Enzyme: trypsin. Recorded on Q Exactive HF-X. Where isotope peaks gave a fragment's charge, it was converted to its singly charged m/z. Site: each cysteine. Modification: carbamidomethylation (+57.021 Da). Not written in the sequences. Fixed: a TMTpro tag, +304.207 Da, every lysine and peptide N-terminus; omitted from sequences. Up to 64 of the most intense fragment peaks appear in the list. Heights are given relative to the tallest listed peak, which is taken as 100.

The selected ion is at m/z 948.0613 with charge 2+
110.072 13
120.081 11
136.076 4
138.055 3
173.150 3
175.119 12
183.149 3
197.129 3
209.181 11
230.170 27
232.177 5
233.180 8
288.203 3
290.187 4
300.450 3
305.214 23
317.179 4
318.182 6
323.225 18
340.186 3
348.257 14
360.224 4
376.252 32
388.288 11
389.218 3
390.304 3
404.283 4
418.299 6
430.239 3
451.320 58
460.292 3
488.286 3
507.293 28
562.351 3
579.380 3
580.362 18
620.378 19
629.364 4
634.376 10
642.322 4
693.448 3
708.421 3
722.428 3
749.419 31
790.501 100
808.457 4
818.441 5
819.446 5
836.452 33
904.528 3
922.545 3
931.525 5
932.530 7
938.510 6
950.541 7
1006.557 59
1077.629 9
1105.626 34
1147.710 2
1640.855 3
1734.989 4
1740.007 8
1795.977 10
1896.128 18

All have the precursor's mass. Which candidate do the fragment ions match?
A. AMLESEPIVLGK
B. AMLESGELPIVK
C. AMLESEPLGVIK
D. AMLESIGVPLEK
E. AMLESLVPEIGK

Answer: D

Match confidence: secure
Fragment annotation: 197.129 [int VP], 305.214 [cleaved tag], 340.186 [int PLE], 348.257 [a1], 376.252 [b1], 451.320 [y1], 507.293 [b2], 562.351 [y2-H2O], 580.362 [y2], 620.378 [b3], 693.448 [y3], 749.419 [b4], 790.501 [y4], 808.457 [a5], 818.441 [b5-H2O], 819.446 [b5-H2O 13C], 836.452 [b5], 931.525 [b6-H2O], 1006.557 [b7], 1077.629 [a8], 1105.626 [b8]